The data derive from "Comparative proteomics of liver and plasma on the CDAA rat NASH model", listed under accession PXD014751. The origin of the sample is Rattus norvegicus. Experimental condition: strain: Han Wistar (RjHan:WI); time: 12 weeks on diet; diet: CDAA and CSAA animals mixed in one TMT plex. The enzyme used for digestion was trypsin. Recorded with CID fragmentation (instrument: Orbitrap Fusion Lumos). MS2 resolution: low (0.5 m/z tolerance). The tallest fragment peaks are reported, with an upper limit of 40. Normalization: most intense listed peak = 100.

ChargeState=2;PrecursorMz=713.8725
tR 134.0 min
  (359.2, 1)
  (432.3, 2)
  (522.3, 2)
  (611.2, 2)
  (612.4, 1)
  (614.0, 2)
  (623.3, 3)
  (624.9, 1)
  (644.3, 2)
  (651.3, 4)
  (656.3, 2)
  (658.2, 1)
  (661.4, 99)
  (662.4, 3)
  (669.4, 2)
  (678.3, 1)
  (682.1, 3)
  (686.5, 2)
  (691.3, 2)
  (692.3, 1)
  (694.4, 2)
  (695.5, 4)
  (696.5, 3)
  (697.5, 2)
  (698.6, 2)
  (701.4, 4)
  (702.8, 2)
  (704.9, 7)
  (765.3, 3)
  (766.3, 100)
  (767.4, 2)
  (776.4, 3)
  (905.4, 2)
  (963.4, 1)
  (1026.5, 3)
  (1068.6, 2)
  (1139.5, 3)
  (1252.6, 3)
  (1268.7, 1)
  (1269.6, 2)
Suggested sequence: [TMT6plex]-EYEDPYLIR
Probability: 99%
Modifications: a TMT 6/10/11-plex tag on the N-terminus; Molecular formula: C63[13C]4H100N13[15N]O20; Precursor error: -2.7 ppm; Intensity explained: 81%; Termini: one end was not made by the enzyme; Order taken from the database: P5-Y6
Fragment assignments: {"661.4": "y5", "776.4": "y6 +D", "359.2": "b1 +[TMT6plex]-E", "522.3": "b2 +Y", "651.3": "b3 +E", "766.3": "b4 +D", "1026.5": "b6 +PY", "1139.5": "b7 +L", "1252.6": "b8 +I", "623.3": "a3", "704.9": "parent-H2O++", "662.4": "y5 iso1", "767.4": "b4 iso1"}